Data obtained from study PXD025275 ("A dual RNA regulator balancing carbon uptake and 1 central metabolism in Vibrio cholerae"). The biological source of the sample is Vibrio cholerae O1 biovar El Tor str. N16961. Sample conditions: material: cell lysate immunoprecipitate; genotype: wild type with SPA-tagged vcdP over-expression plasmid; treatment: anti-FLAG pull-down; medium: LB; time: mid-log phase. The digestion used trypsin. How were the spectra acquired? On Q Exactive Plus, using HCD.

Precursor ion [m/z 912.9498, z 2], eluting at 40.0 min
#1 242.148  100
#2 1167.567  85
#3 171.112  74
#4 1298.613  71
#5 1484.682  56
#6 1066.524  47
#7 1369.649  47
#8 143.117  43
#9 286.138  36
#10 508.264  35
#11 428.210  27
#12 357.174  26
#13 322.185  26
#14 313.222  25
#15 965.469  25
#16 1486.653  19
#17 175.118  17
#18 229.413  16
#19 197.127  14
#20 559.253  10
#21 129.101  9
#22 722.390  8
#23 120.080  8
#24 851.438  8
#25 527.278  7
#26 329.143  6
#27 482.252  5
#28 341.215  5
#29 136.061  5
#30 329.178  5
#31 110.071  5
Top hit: VAAVDAMTTNETLWFR
How sure: almost certain
Also possible: none
Formula: C81H125N21O25S; Precursor error: -1.4 ppm; Intensity explained: 86%; Bond coverage: 13 of 15; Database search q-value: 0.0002; Protein's organism: Vibrio cholerae; Neutral mass: 1823.885 Da
Marked peaks:
242.148	b3
1167.567	y9
171.112	b2
1298.613	y10
1484.682	y12
1066.524	y8
1369.649	y11
143.117	a2
286.138	int. AVD
508.264	y3
357.174	int. AAVD
322.185	y2
313.222	a4
965.469	y7
175.118	y1
722.390	y5
120.080	imm F
851.438	y6
527.278	b6
341.215	b4